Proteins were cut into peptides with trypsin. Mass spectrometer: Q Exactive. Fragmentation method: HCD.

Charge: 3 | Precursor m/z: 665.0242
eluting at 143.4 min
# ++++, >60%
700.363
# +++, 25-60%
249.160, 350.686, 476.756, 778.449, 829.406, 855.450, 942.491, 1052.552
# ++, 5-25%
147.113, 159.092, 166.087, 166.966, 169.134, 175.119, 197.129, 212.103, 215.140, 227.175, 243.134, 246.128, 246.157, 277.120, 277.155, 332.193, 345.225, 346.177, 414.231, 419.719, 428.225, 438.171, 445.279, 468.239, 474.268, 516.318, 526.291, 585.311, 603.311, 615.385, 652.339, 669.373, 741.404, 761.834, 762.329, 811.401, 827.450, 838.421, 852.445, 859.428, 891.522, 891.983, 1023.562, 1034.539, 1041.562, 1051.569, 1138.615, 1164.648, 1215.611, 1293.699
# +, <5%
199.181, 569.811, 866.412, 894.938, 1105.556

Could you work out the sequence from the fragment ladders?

The precursor at m/z 665.0242 with charge 3+ has a neutral mass of 1992.051 Da.

y series, read from the C-terminus, starting from water plus a proton (19.018):
y1 175.119: +156.101 = R
y2 246.157: +71.038 = A
y3 345.225: +99.068 = V
y4 474.268: +129.043 = E
y5 603.311: +129.043 = E
y6 700.363: +97.052 = P
y7 829.406: +129.043 = E
y8 942.491: +113.085 = L/I
y9 1041.562: +99.071 = V
y10 1138.615: +97.053 = P
End of the y ladder to MH+: 854.44 = a gap, left open

b-ion ladder, read starting at the N-terminus, from a single proton (1.007):
b2 212.103: +211.096 = a gap (could be N + P, in either order)
b ion 669.373: +457.270 = a gap, left open
b ion 855.450: +186.077 = W
b ion 1051.569: +196.119 = a gap (could be P + V, in either order)
b ion 1164.648: +113.079 = L/I
b ion 1293.699: +129.051 = E

So far the sequence reads [gap 211.096][gap 457.270]WPVLEPEEVAR, with masses in place of the unread parts. I and L are not distinguished.

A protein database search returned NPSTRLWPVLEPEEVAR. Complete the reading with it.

NP weighs 211.096, for the gap of 211.096.
STRL weighs 457.265, for the gap of 457.270.
Whole peptide: calculated 1992.043 Da, measured 1992.051.

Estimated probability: 99%
Identified fragments: y1 175.119 | y2 246.157 | y3 345.225 | y4 474.268 | y5 603.311 | y6 700.363 | y6++ 350.686 | y7 829.406 | y8 942.491 | y9 1041.562 | y10 1138.615 | y10++ 569.811 | b2 212.103 | b6 669.373 | b7 855.450 | b7++ 428.225 | b8++ 476.756 | b9 1051.569 | b9++ 526.291 | b10 1164.648 | b11 1293.699 | y7-H2O 811.401 | b6-NH3 652.339 | b7-NH3 838.421 | b7-NH3++ 419.719 | b8-NH3++ 468.239 | b9-NH3 1034.539 | a7 827.450 | internal-PV-CO 169.134 | internal-PV 197.129 | internal-LE-CO 215.140 | internal-LE 243.134 | internal-PSTRLW 741.404 | immonium W 159.092